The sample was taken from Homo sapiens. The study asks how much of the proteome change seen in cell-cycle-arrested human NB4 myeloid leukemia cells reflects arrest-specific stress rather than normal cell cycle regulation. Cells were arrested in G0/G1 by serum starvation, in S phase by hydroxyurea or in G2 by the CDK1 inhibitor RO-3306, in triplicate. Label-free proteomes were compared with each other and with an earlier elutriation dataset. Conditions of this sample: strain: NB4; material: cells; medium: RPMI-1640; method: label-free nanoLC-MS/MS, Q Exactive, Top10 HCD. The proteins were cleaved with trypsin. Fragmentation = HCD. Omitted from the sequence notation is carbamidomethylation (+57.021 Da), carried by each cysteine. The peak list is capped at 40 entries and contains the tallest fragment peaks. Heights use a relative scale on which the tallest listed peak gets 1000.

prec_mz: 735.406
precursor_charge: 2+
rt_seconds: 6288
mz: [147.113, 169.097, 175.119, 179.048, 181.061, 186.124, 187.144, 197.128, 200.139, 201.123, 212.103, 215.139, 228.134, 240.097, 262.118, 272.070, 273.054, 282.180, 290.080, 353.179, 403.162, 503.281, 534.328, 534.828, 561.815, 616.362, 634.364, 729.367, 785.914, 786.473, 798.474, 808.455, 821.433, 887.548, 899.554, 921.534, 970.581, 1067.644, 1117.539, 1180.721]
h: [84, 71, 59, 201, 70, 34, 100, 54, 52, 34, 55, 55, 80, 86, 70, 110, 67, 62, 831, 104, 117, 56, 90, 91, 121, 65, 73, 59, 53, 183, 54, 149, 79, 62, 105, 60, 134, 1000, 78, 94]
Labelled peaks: 147.113 = y1 +K, 503.281 = y4 +QDI, 616.362 = y5 +L, 786.473 = y7 +GL, 899.554 = y8 +L, 970.581 = y9 +A, 1067.644 = y10 +P, 534.328 = y10^2, 1180.721 = y11 +L, 290.080 = b2 +CQ[+0.9840], 403.162 = b3 +L, 272.070 = b2-H2O, 273.054 = b2-NH3, 169.097 = int. PA, 282.180 = int. LPA, 534.828 = y10^2 isotope
Rank 1: CQ[+0.9840]LPALGLLQDIK, probability 0.99
Theoretical neutral mass: 1468.7960 Da
Backbone bonds with an ion: 8 of 12
Protein: E3 ubiquitin-protein ligase TRIM11 (TRIM11, Q96F44)
Residues whose order the peaks leave open: C1-Q2, G7-L8, Q10-I12